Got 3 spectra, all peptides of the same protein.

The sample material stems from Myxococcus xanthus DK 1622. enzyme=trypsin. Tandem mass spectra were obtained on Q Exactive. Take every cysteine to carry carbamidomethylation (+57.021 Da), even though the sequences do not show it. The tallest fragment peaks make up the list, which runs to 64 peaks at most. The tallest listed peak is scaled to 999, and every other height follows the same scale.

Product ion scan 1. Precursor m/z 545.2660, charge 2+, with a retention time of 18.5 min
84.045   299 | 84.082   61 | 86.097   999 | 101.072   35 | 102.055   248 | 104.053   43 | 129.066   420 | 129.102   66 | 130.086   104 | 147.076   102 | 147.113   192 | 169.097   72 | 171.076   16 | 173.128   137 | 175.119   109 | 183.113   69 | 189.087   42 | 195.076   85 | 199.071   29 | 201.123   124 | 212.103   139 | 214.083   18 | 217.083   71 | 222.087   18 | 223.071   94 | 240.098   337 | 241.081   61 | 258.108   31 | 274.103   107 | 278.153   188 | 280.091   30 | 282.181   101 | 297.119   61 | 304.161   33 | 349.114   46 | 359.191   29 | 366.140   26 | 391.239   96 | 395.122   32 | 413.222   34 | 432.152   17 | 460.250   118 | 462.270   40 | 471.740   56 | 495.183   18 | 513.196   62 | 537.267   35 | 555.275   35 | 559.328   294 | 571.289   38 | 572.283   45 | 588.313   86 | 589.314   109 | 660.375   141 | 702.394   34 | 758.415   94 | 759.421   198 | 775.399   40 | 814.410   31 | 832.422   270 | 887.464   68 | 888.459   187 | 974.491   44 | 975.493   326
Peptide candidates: {"EQGDTPALMK": 0.99}
Peaks accounted for:
86.097  L/I immonium
240.098  b2-H2O
84.045  E-H2O immonium
559.328  y5
832.422  y8
102.055  a1
147.113  y1
278.153  y2
660.375  y6
274.103  int(GDT)
130.086  y1-NH3
282.181  int(PAL)
391.239  y3
169.097  int(PA)
217.083  int(DT)
129.102  y1-H2O
513.196  b5-H2O
297.119  b3-H2O
241.081  b2-NH3
84.082  K-NH3 immonium
471.740  y9-H2O++
104.053  M immonium
189.087  int(DT-CO)
462.270  y4
775.399  y7
101.072  Q immonium
413.222  int(PALM)
258.108  b2
814.410  y8-H2O
199.071  int(DT-H2O)
Probable second peptide in the scan: ISEGLQGVER, 2+, precursor 544.29. Ions: y1 175.119, b2 201.123, y2 304.161, y4 460.250, y5 588.313, y7 758.415, y8 887.464, y9 974.491

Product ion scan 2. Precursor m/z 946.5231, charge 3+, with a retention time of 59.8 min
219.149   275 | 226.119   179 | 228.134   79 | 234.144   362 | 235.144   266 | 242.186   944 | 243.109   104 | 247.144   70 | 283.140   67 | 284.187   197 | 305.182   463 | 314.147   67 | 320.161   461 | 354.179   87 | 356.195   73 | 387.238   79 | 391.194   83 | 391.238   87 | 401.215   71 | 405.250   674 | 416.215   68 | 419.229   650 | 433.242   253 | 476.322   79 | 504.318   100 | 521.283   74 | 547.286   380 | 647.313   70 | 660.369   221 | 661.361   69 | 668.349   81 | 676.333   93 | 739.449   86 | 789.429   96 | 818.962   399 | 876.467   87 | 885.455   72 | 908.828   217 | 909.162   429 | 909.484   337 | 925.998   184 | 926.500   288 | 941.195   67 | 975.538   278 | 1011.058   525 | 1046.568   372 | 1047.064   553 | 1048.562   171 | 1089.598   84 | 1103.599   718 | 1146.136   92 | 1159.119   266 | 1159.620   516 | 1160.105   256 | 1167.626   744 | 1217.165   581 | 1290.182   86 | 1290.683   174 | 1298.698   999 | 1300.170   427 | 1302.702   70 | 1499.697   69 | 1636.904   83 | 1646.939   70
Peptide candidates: {"IKYVQNAAVVDYVRGISTSILNQASK": 0.99}
Peaks accounted for:
1298.698  y24++
242.186  b2
1167.626  y22++
1103.599  y21++
405.250  b3
1217.165  y23++
1047.064  y20++ 13C
1011.058  y19++
1159.620  y22-NH3++ 13C
305.182  y3
909.162  y25+++ 13C
818.962  y15++
547.286  y5
1046.568  y20++
234.144  y2
926.500  y17++ 13C
975.538  y18++
1159.119  y22-NH3++
433.242  y4
660.369  y6
908.828  y25+++
925.998  y17++
1290.683  y24-NH3++ 13C
1048.562  y10
243.109  int(QN)
504.318  b4
1146.136  b21++
876.467  y16++
1290.182  y24-NH3++
1089.598  b20++
1636.904  y15
476.322  a4
387.238  b3-H2O
228.134  int(VQ)
356.195  int(LNQ)
1302.702  b24++
416.215  y4-NH3
314.147  int(QNA)

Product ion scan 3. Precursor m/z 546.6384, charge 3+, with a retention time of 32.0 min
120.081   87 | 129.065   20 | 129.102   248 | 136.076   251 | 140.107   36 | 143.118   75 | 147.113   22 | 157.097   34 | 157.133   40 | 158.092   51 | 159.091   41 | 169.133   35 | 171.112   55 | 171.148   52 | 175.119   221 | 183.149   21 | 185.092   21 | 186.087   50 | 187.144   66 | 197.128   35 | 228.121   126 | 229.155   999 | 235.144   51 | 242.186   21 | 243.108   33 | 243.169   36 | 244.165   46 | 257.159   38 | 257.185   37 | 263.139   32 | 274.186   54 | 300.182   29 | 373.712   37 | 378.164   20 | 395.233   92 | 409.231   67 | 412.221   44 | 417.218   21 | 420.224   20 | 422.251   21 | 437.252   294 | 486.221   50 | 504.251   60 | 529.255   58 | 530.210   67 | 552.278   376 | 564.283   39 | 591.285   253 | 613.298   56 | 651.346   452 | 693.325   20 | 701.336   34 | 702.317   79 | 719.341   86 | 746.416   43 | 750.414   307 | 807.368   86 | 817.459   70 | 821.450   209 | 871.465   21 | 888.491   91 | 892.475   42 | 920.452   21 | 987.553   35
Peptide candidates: {"IKYVQNAAVVDYVR": 0.98}
Peaks accounted for:
651.346  y5
552.278  y4
750.414  y6
437.252  y3
136.076  Y immonium
175.119  y1
821.450  y7
888.491  b8
143.118  int(AV-CO)
817.459  b7
409.231  b7++
171.112  int(AV)
274.186  y2
235.144  int(YV-CO)
158.092  y1-NH3
186.087  int(NA)
746.416  b6
892.475  y8
257.159  y2-NH3
373.712  b6++
987.553  b9
243.108  int(QN)
263.139  int(YV)
242.186  b2
871.465  b8-NH3
378.164  int(VDY)
420.224  y3-NH3
Probable second peptide in the scan: VPYGFENLQSSQNR, 3+, precursor 546.93. Ions: b2 197.128, y3 417.218, y4 504.251, b5 564.283, y5 591.285, b6 693.325, y6 719.341, b7 807.368, b8 920.452

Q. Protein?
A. Peptidase, M48 (Ste24 endopeptidase) family (MXAN_5933, Q1CZV3).

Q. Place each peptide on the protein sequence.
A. IKYVQNAAVVDYVR (59-72), IKYVQNAAVVDYVRGISTSILNQASK (59-84), EQGDTPALMK (221-230).

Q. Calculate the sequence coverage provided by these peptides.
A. Coverage by residue: 36 of 274 (13%).